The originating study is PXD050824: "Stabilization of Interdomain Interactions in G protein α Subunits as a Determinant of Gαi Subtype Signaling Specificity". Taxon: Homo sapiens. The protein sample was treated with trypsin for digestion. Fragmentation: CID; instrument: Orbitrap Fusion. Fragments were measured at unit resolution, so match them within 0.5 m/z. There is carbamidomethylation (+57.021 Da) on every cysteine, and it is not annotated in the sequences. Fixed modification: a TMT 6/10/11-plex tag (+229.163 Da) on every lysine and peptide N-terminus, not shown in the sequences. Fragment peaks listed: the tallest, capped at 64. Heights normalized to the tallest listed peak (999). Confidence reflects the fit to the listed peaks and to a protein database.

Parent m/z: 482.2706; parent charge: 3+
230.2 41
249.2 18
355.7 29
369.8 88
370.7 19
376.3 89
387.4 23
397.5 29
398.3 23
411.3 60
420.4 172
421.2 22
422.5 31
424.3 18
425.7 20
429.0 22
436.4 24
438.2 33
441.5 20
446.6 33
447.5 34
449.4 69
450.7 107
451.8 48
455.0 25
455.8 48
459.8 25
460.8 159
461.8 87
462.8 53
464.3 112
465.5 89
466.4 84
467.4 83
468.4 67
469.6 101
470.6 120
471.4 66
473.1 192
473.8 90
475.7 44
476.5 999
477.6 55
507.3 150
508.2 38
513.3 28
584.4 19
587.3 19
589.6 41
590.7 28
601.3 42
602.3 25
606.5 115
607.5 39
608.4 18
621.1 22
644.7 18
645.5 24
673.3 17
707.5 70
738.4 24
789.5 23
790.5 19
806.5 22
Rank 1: NEQHTVMK, 0.98
PTMs: only the fixed ones
Chemical formula: C56[13C]8H107N15[15N]2O18S
Error: -0.7 ppm
Intensity explained: 48%
Backbone bonds with an ion: 5 of 7
Taxon: Homo sapiens
Precursor neutral mass: 1443.790 Da
Residues whose order the peaks leave open: N1-Q3
Peak annotations:
369.8 b(4)++
376.3 y(1)
420.4 b(5)++
460.8 b(6)-H2O++
469.6 b(6)++
476.5 p-H2O+++
507.3 y(2)
508.2 y(2) 13C
601.3 b(3)
606.5 y(3)
607.5 y(3) 13C
707.5 y(4)
738.4 b(4)